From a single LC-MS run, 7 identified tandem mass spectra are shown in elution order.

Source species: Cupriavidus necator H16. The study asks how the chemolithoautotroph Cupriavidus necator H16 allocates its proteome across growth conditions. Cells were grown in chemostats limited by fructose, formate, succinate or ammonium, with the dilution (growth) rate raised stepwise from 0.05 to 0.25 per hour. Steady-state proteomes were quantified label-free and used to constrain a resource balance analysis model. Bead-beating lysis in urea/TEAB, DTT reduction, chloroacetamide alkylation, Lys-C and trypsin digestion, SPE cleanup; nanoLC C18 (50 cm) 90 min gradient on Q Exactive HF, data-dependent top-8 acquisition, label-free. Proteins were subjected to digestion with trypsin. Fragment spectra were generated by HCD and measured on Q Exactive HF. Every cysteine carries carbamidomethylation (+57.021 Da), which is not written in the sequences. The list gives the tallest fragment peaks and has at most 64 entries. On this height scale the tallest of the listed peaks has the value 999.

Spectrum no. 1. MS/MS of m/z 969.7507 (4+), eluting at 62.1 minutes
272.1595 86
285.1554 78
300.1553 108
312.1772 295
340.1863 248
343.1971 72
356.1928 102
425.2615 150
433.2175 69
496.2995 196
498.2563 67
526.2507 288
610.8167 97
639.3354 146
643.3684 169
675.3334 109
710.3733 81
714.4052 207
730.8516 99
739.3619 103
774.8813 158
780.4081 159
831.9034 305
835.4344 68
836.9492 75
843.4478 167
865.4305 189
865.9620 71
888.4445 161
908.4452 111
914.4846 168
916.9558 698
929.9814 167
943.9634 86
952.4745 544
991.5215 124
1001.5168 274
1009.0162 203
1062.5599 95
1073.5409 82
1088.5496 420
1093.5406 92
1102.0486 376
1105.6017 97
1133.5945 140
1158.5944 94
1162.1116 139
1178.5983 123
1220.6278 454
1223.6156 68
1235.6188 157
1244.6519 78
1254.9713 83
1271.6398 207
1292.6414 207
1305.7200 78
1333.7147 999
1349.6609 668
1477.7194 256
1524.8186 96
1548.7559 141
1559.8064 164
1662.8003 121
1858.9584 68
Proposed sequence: LSAAGVQLEHVDLPELGELAGLNAQGGFSSAEAFAIHR as its M+1 isotope
Reliability: 0.99
Other contenders: none close
Theoretical neutral mass: 3873.9650 Da; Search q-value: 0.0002; Measured neutral mass: 3874.974 Da (M+1 peak)
Interpreted peaks:
272.1595 86 b3+
285.1554 78 GVQ internal
300.1553 108 ELG internal
312.1772 295 y2+
340.1863 248 LPE internal
343.1971 72 b4+
356.1928 102 AGVQ internal
425.2615 150 y3+
433.2175 69 ?
496.2995 196 y4+
498.2563 67 ?
526.2507 288 PELGE internal
610.8167 97 b12++
639.3354 146 PELGEL internal
643.3684 169 y5+
675.3334 109 y13++
710.3733 81 ?
714.4052 207 y6+
730.8516 99 y14-NH3++
739.3619 103 y14++
774.8813 158 y15++
780.4081 159 b15++
831.9034 305 y16++
835.4344 68 ?
836.9492 75 b16++
843.4478 167 y7+
865.4305 189 ?
865.9620 71 ?
888.4445 161 y17++
908.4452 111 y18-NH3++
914.4846 168 y8+
916.9558 698 y18++
929.9814 167 b18++
943.9634 86 y19-NH3++
952.4745 544 y19++
991.5215 124 ?
1001.5168 274 y9+
1009.0162 203 y20++
1062.5599 95 ?
1073.5409 82 y21++
1088.5496 420 y10+
1093.5406 92 y22-NH3++
1102.0486 376 y22++
1105.6017 97 b11+
1133.5945 140 ?
1158.5944 94 y23++
1162.1116 139 ?
1178.5983 123 ?
1220.6278 454 b12+
1223.6156 68 ?
1235.6188 157 y11+
1244.6519 78 ?
1254.9713 83 ?
1271.6398 207 y25++
1292.6414 207 y12+
1305.7200 78 a13+
1333.7147 999 b13+
1349.6609 668 y13+
1477.7194 256 y14+
1524.8186 96 ?
1548.7559 141 y15+
1559.8064 164 b15+
1662.8003 121 y16+
1858.9584 68 b18+

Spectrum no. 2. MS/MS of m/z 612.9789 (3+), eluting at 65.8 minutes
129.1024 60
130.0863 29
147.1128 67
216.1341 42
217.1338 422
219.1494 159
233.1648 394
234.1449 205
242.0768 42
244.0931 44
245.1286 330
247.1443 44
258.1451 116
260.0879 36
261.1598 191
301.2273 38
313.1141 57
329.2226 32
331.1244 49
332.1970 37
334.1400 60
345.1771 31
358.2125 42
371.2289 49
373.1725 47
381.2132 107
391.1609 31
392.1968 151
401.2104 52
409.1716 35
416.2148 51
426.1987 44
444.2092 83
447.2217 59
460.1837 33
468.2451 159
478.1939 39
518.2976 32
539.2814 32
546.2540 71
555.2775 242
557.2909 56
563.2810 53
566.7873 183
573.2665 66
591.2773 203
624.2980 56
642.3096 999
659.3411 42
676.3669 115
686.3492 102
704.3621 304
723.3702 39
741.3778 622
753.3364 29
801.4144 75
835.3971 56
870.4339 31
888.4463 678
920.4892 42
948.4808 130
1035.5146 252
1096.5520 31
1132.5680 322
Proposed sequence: LFADSGLPFFVSSSFSK as its M+1 isotope
Reliability: 0.99
Other contenders: none close
Theoretical neutral mass: 1834.9142 Da; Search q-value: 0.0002; Measured neutral mass: 1835.915 Da (M+1 peak)
Interpreted peaks:
129.1024 60 y1-H2O+
130.0863 29 y1-NH3+
147.1128 67 y1+
216.1341 42 y2-H2O+
217.1338 422 PF-CO internal
219.1494 159 FV-CO internal
233.1648 394 a2+
234.1449 205 y2+
242.0768 42 DSG-H2O internal
244.0931 44 ?
245.1286 330 PF internal
247.1443 44 FV internal
258.1451 116 SGL internal
260.0879 36 DSG internal
261.1598 191 b2+
301.2273 38 ?
313.1141 57 ?
329.2226 32 ?
331.1244 49 ADSG internal
332.1970 37 b3+
334.1400 60 FAD internal
345.1771 31 ?
358.2125 42 LPF internal
371.2289 49 ?
373.1725 47 DSGL internal
381.2132 107 y3+
391.1609 31 ?
392.1968 151 PFF internal
401.2104 52 ?
409.1716 35 SSSF internal
416.2148 51 ?
426.1987 44 ?
444.2092 83 ?
447.2217 59 b4+
460.1837 33 ?
468.2451 159 y4+
478.1939 39 ?
518.2976 32 ?
539.2814 32 ?
546.2540 71 ?
555.2775 242 y5+
557.2909 56 ?
563.2810 53 a6+
566.7873 183 y10++
573.2665 66 b6-H2O+
591.2773 203 b6+
624.2980 56 y6-H2O+
642.3096 999 y6+
659.3411 42 ?
676.3669 115 a7+
686.3492 102 b7-H2O+
704.3621 304 b7+
723.3702 39 y7-H2O+
741.3778 622 y7+
753.3364 29 ?
801.4144 75 b8+
835.3971 56 ?
870.4339 31 y8-H2O+
888.4463 678 y8+
920.4892 42 a9+
948.4808 130 b9+
1035.5146 252 y9+
1096.5520 31 ?
1132.5680 322 y10+

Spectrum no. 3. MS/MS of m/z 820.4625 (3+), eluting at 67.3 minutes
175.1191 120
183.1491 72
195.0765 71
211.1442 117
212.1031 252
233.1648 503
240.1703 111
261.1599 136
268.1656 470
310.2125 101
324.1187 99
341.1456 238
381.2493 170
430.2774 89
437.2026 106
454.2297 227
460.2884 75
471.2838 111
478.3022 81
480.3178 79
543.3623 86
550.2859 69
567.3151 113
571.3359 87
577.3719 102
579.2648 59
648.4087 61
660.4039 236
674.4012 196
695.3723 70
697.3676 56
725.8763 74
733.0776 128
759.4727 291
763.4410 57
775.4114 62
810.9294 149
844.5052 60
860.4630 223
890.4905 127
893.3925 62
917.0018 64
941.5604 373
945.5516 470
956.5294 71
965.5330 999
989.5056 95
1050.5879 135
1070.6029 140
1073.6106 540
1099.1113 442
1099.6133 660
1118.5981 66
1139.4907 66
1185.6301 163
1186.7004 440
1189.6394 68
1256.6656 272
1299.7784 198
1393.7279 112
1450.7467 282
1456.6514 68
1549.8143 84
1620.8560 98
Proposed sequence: LFPGLPLVAVGHADEPGIMLAALR as its M+2 isotope
Reliability: 0.99
Other contenders: none close
Theoretical neutral mass: 2456.3614 Da; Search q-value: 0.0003; Measured neutral mass: 2458.366 Da (M+2 peak)
Interpreted peaks:
175.1191 120 y1+
183.1491 72 LP-CO internal
195.0765 71 ?
211.1442 117 LP internal
212.1031 252 ?
233.1648 503 a2+
240.1703 111 ?
261.1599 136 b2+
268.1656 470 PGL internal
310.2125 101 PLV internal
324.1187 99 ?
341.1456 238 ?
381.2493 170 GLPL internal
430.2774 89 y4+
437.2026 106 ?
454.2297 227 ?
460.2884 75 ?
471.2838 111 y9++
478.3022 81 PGLPL internal
480.3178 79 PLVAV internal
543.3623 86 y5+
550.2859 69 ?
567.3151 113 ?
571.3359 87 ?
577.3719 102 PGLPLV internal
579.2648 59 ?
648.4087 61 ?
660.4039 236 ?
674.4012 196 y6+
695.3723 70 ?
697.3676 56 y13++
725.8763 74 y14++
733.0776 128 y22+++
759.4727 291 ?
763.4410 57 ?
775.4114 62 y15++
810.9294 149 y16++
844.5052 60 y8+
860.4630 223 y17++
890.4905 127 ?
893.3925 62 ?
917.0018 64 y18++
941.5604 373 y9+
945.5516 470 ?
956.5294 71 y19-H2O++
965.5330 999 y19++
989.5056 95 ?
1050.5879 135 y21++
1070.6029 140 y10+
1073.6106 540 ?
1099.1113 442 y22++
1099.6133 660 y22++ M+1
1118.5981 66 ?
1139.4907 66 ?
1185.6301 163 y11+
1186.7004 440 ?
1189.6394 68 ?
1256.6656 272 y12+
1299.7784 198 ?
1393.7279 112 y13+
1450.7467 282 y14+
1456.6514 68 ?
1549.8143 84 y15+
1620.8560 98 y16+

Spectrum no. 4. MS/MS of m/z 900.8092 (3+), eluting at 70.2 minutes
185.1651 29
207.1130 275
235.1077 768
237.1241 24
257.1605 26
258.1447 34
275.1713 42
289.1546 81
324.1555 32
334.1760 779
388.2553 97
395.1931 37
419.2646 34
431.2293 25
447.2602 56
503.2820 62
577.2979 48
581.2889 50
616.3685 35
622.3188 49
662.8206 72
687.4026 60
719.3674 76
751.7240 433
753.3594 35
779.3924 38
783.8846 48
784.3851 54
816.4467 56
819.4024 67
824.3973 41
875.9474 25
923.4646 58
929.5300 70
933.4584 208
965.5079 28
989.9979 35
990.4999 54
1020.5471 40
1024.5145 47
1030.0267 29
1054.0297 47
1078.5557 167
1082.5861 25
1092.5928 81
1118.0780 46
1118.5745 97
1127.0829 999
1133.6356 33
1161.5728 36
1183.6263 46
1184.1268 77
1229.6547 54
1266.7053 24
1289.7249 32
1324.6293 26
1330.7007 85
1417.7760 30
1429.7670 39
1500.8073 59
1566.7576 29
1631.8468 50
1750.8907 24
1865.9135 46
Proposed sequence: AYVLPPEANLMAVTHYLEALDLQK as its M+1 isotope
Reliability: 0.99
Other contenders: none close
Theoretical neutral mass: 2698.4040 Da; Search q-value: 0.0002; Measured neutral mass: 2699.406 Da (M+1 peak)
Interpreted peaks:
185.1651 29 ?
207.1130 275 a2+
235.1077 768 b2+
237.1241 24 ?
257.1605 26 y2-H2O+
258.1447 34 y2-NH3+
275.1713 42 y2+
289.1546 81 ?
324.1555 32 PPE internal
334.1760 779 b3+
388.2553 97 y3+
395.1931 37 PPEA internal
419.2646 34 a4+
431.2293 25 ?
447.2602 56 b4+
503.2820 62 y4+
577.2979 48 ?
581.2889 50 ?
616.3685 35 y5+
622.3188 49 PPEANL internal
662.8206 72 ?
687.4026 60 y6+
719.3674 76 ?
751.7240 433 ?
753.3594 35 ?
779.3924 38 ?
783.8846 48 ?
784.3851 54 ?
816.4467 56 y7+
819.4024 67 ?
824.3973 41 ?
875.9474 25 ?
923.4646 58 ?
929.5300 70 y8+
933.4584 208 ?
965.5079 28 y17++
989.9979 35 ?
990.4999 54 ?
1020.5471 40 ?
1024.5145 47 ?
1030.0267 29 y18++
1054.0297 47 ?
1078.5557 167 y19++
1082.5861 25 ?
1092.5928 81 y9+
1118.0780 46 y20-H2O++
1118.5745 97 y20-NH3++
1127.0829 999 y20++
1133.6356 33 ?
1161.5728 36 ?
1183.6263 46 y21++
1184.1268 77 y21++ M+1
1229.6547 54 y10+
1266.7053 24 ?
1289.7249 32 ?
1324.6293 26 ?
1330.7007 85 y11+
1417.7760 30 ?
1429.7670 39 y12+
1500.8073 59 y13+
1566.7576 29 ?
1631.8468 50 y14+
1750.8907 24 ?
1865.9135 46 ?

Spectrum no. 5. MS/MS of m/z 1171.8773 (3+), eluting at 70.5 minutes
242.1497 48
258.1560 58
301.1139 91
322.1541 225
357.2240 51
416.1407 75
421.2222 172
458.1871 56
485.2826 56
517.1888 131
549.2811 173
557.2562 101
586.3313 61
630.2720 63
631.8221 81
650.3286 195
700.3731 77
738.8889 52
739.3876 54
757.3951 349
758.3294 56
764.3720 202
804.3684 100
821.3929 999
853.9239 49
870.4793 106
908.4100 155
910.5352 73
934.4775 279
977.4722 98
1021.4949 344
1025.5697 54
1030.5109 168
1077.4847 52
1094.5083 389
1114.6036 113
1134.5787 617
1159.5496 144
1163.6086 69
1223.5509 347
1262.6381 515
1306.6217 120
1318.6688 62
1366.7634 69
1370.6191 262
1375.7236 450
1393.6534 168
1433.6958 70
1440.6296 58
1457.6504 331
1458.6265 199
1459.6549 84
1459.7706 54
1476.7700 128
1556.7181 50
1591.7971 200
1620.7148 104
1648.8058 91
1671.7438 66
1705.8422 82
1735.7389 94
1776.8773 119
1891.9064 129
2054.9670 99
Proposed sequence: DVENVVDHIIQLTDGGADYSFECIGNTQVM[+15.9949]R as its M+2 isotope
Reliability: 0.99
Other contenders: none close
Theoretical neutral mass: 3510.6031 Da; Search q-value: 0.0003; Measured neutral mass: 3512.610 Da (M+2 peak)
Interpreted peaks:
242.1497 48 IQ internal
258.1560 58 y2-CH4SO+
301.1139 91 DGGA internal
322.1541 225 y2+
357.2240 51 y3-CH4SO+
416.1407 75 ?
421.2222 172 y3+
458.1871 56 b4+
485.2826 56 y4-CH4SO+
517.1888 131 ?
549.2811 173 y4+
557.2562 101 b5+
586.3313 61 y5-CH4SO+
630.2720 63 ?
631.8221 81 b11++
650.3286 195 y5+
700.3731 77 y6-CH4SO+
738.8889 52 b13++
739.3876 54 b13++ M+1
757.3951 349 y7-CH4SO+
758.3294 56 ?
764.3720 202 y6+
804.3684 100 y7-NH3+
821.3929 999 y7+
853.9239 49 ?
870.4793 106 y8-CH4SO+
908.4100 155 b8+
910.5352 73 ?
934.4775 279 y8+
977.4722 98 ?
1021.4949 344 b9+
1025.5697 54 ?
1030.5109 168 y9-CH4SO+
1077.4847 52 y9-NH3+
1094.5083 389 y9+
1114.6036 113 ?
1134.5787 617 b10+
1159.5496 144 y10-CH4SO+
1163.6086 69 ?
1223.5509 347 y10+
1262.6381 515 b11+
1306.6217 120 y11-CH4SO+
1318.6688 62 ?
1366.7634 69 ?
1370.6191 262 y11+
1375.7236 450 b12+
1393.6534 168 y12-CH4SO+
1433.6958 70 ?
1440.6296 58 y12-NH3+
1457.6504 331 y12+
1458.6265 199 ?
1459.6549 84 ?
1459.7706 54 ?
1476.7700 128 b13+
1556.7181 50 y13-CH4SO+
1591.7971 200 b14+
1620.7148 104 y13+
1648.8058 91 b15+
1671.7438 66 y14-CH4SO+
1705.8422 82 b16+
1735.7389 94 y14+
1776.8773 119 b17+
1891.9064 129 b18+
2054.9670 99 b19+

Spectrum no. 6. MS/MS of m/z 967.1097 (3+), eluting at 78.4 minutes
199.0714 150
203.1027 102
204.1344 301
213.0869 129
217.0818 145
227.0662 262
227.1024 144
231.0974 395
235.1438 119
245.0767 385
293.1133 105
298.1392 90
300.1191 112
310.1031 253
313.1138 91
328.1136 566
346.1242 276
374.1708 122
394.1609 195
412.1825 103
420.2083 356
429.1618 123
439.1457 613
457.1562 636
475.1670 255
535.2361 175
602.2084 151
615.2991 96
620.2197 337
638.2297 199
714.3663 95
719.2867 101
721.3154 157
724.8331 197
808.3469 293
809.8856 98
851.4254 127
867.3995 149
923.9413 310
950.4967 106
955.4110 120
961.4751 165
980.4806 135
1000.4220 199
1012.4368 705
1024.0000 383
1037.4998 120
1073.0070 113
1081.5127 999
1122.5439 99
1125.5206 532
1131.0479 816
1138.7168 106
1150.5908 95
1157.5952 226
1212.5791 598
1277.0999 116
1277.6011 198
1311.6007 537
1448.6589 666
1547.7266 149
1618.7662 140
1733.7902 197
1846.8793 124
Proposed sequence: EDTEYVDSIIDAVHWLGFSWDSEGK as its M+1 isotope
Reliability: 0.99
Other contenders: none close
Theoretical neutral mass: 2897.3032 Da; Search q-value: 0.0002; Measured neutral mass: 2898.307 Da (M+1 peak)
Interpreted peaks:
199.0714 150 ?
203.1027 102 TE-CO internal
204.1344 301 y2+
213.0869 129 TE-H2O internal
217.0818 145 a2+
227.0662 262 b2-H2O+
227.1024 144 ?
231.0974 395 TE internal
235.1438 119 ?
245.0767 385 b2+
293.1133 105 EY internal
298.1392 90 ?
300.1191 112 ?
310.1031 253 ?
313.1138 91 ?
328.1136 566 b3-H2O+
346.1242 276 b3+
374.1708 122 ?
394.1609 195 TEY internal
412.1825 103 ?
420.2083 356 y4+
429.1618 123 ?
439.1457 613 ?
457.1562 636 b4-H2O+
475.1670 255 b4+
535.2361 175 y5+
602.2084 151 ?
615.2991 96 ?
620.2197 337 b5-H2O+
638.2297 199 b5+
714.3663 95 ?
719.2867 101 b6-H2O+
721.3154 157 y6+
724.8331 197 y12++
808.3469 293 y7+
809.8856 98 y14++
851.4254 127 ?
867.3995 149 y15++
923.9413 310 y16++
950.4967 106 ?
955.4110 120 y8+
961.4751 165 ?
980.4806 135 y17++
1000.4220 199 ?
1012.4368 705 y9+
1024.0000 383 y18++
1037.4998 120 ?
1073.0070 113 y19-NH3++
1081.5127 999 y19++
1122.5439 99 y20-NH3++
1125.5206 532 y10+
1131.0479 816 y20++
1138.7168 106 ?
1150.5908 95 ?
1157.5952 226 ?
1212.5791 598 y21++
1277.0999 116 y22++
1277.6011 198 y22++ M+1
1311.6007 537 y11+
1448.6589 666 y12+
1547.7266 149 y13+
1618.7662 140 y14+
1733.7902 197 y15+
1846.8793 124 y16+

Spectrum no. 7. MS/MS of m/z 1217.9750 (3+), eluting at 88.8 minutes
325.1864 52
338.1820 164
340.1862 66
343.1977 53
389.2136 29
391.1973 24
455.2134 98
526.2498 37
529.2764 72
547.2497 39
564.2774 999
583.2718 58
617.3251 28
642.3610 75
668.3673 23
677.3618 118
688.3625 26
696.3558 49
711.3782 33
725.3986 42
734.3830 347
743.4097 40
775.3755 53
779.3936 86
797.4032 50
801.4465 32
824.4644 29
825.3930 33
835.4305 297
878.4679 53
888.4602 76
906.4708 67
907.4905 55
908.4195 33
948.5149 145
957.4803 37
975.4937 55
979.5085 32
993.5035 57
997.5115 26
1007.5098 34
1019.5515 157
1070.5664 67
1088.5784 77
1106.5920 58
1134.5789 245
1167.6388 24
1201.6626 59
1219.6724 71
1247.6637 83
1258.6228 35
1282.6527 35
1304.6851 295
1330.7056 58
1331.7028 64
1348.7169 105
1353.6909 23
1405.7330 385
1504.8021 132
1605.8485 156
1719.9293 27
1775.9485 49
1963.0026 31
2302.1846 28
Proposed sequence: LTQWLTYSLLEPLEDAGLTVTGLDALTGLPEYR as its M+3 isotope
Reliability: 0.99
Other contenders: none close
Theoretical neutral mass: 3647.8974 Da; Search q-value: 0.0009; Measured neutral mass: 3650.903 Da (M+3 peak)
Interpreted peaks:
325.1864 52 b3-H2O+
338.1820 164 y2+
340.1862 66 LEP internal
343.1977 53 b3+
389.2136 29 ?
391.1973 24 ?
455.2134 98 PLED internal
526.2498 37 PLEDA internal
529.2764 72 b4+
547.2497 39 y4-NH3+
564.2774 999 y4+
583.2718 58 PLEDAG internal
617.3251 28 ?
642.3610 75 b5+
668.3673 23 ?
677.3618 118 y5+
688.3625 26 ?
696.3558 49 ?
711.3782 33 ?
725.3986 42 b6-H2O+
734.3830 347 y6+
743.4097 40 b6+
775.3755 53 ?
779.3936 86 ?
797.4032 50 ?
801.4465 32 ?
824.4644 29 ?
825.3930 33 ?
835.4305 297 y7+
878.4679 53 ?
888.4602 76 b7-H2O+
906.4708 67 b7+
907.4905 55 ?
908.4195 33 ?
948.5149 145 y8+
957.4803 37 ?
975.4937 55 b8-H2O+
979.5085 32 ?
993.5035 57 b8+
997.5115 26 ?
1007.5098 34 ?
1019.5515 157 y9+
1070.5664 67 ?
1088.5784 77 b9-H2O+
1106.5920 58 b9+
1134.5789 245 y10+
1167.6388 24 ?
1201.6626 59 b10-H2O+
1219.6724 71 b10+
1247.6637 83 y11+
1258.6228 35 ?
1282.6527 35 ?
1304.6851 295 y12+
1330.7056 58 b11-H2O+
1331.7028 64 b11-H2O+ M+1
1348.7169 105 b11+
1353.6909 23 ?
1405.7330 385 y13+
1504.8021 132 y14+
1605.8485 156 y15+
1719.9293 27 ?
1775.9485 49 y17+
1963.0026 31 ?
2302.1846 28 ?